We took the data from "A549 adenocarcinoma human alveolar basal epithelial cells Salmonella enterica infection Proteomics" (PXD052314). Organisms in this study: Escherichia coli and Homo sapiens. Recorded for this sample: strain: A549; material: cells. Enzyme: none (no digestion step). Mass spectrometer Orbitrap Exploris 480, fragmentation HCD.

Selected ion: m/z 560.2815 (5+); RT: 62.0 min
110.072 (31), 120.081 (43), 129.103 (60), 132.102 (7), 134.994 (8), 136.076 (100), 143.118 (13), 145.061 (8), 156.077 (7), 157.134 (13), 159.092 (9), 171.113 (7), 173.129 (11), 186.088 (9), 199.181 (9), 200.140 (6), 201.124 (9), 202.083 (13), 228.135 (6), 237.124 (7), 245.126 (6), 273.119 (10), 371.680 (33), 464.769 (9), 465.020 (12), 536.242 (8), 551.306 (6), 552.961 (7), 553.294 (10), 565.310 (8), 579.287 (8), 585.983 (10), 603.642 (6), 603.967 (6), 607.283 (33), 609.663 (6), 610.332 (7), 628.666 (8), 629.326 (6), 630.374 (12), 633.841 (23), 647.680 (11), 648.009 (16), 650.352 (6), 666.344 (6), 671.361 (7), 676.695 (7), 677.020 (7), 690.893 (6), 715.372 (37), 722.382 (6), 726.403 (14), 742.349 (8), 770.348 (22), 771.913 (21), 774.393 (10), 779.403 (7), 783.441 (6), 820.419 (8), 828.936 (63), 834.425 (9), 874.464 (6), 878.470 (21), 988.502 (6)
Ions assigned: y_5 (630.374), y_9++ (565.310), y_10++ (633.841), y_11++ (715.372), y_12++ (771.913), y_13++ (828.936), y_13+++ (552.961), y_14++ (878.470), y_14+++ (585.983), y_15+++ (609.663), y_16+++ (628.666), y_17+++ (647.680), b_4 (536.242), b_5 (607.283), b_6 (770.348), b_20+++ (742.349), y_13-NH3++ (820.419), a_2 (237.124), a_5 (579.287), int AV-CO (143.118), int SG (145.061), int AV (171.113), int GGA (186.088), int NL-CO (200.140), int SGG (202.083), int NL (228.135), int SGGA (273.119), imm. H (110.072), imm. Y (136.076), imm. W (159.092), y_13+++ 13C (553.294), y_17+++ 13C (648.009)
Shortlist:
* TYRDAYSGGAVNLYHVREDGWIRV (confident)
PTMs: none; Precursor error: -0.7 ppm; Matched intensity: 61%; Bond coverage: 14 of 23; From protein: Proteasome subunit beta type-5 (PSMB5, P28074); Taxon: Homo sapiens; Measured neutral mass: 2796.371 Da